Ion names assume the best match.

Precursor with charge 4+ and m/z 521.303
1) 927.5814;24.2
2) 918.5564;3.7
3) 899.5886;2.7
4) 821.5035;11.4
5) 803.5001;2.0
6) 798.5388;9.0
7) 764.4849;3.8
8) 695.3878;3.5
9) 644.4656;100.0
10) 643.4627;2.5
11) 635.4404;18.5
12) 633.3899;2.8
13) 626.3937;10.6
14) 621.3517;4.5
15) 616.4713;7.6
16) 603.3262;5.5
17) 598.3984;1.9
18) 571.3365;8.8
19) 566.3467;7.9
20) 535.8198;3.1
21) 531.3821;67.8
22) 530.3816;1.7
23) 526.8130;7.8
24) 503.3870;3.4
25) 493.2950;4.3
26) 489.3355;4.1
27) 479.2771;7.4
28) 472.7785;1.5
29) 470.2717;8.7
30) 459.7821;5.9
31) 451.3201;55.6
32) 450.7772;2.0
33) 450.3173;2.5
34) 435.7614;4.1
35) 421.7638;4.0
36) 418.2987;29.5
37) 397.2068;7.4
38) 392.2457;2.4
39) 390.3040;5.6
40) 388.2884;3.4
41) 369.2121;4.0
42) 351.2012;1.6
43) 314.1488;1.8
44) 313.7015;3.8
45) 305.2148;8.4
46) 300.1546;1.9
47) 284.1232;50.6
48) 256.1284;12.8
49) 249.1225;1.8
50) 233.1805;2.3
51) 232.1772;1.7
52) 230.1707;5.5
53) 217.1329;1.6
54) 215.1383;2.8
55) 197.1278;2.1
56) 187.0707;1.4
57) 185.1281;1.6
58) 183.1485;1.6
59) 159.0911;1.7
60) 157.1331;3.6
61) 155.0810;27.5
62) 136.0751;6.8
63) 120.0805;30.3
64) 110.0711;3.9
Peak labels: 110.0711 (imm H), 120.0805 (imm F), 305.2148 (whole tag), 313.7015 (b(3)(2+)), 390.3040 (a(1)), 418.2987 (b(1)), 435.7614 (b(5)(2+)), 451.3201 (y(1)), 470.2717 (b(6)-H2O(2+)), 479.2771 (b(6)(2+)), 489.3355 (b(2)), 526.8130 (b(7)-H2O(2+)), 535.8198 (b(7)(2+)), 566.3467 (y(2)), 571.3365 (b(8)(2+)), 598.3984 (a(3)), 626.3937 (b(3)), 695.3878 (y(3))
Interpretation: (tmtpro)-LAHPFSLAVFEDK(tmtpro) (prob. 0.99)
Modifications: a TMTpro tag on the N-terminus and a TMTpro tag on K13 | Cleavages seen: 10 of 12 | Precursor neutral mass: 2081.183 Da | Stretches of unproven order: P4-F5, V9-F10

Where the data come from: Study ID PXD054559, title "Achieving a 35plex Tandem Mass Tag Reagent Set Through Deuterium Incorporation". Sampled organism(s): Homo sapiens. Recorded for this sample: material: cells. The peptides come from proteins digested with trypsin. Note that fragmentation was by HCD.